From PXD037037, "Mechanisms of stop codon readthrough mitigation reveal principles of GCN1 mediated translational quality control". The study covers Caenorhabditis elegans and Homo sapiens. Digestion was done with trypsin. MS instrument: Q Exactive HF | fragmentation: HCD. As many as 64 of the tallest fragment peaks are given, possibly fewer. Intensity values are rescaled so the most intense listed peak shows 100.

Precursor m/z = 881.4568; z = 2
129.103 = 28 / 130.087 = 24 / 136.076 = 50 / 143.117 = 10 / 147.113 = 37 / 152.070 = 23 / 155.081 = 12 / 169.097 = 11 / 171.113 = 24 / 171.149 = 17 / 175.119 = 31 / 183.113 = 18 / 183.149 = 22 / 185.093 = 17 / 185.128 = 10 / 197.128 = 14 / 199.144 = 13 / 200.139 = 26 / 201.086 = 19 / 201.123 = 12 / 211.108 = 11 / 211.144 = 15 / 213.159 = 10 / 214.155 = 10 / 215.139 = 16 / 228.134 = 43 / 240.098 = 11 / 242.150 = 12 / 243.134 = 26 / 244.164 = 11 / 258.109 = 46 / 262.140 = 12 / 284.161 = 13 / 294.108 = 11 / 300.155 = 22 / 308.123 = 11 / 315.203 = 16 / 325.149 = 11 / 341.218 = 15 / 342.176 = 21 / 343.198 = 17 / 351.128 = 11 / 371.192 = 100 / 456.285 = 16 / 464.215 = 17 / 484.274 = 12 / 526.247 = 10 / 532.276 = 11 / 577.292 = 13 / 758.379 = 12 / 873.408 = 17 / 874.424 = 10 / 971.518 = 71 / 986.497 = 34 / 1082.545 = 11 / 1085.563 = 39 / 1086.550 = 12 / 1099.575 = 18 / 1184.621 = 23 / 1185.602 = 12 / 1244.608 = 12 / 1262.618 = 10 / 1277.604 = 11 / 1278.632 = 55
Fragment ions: none made
Leading candidate: none found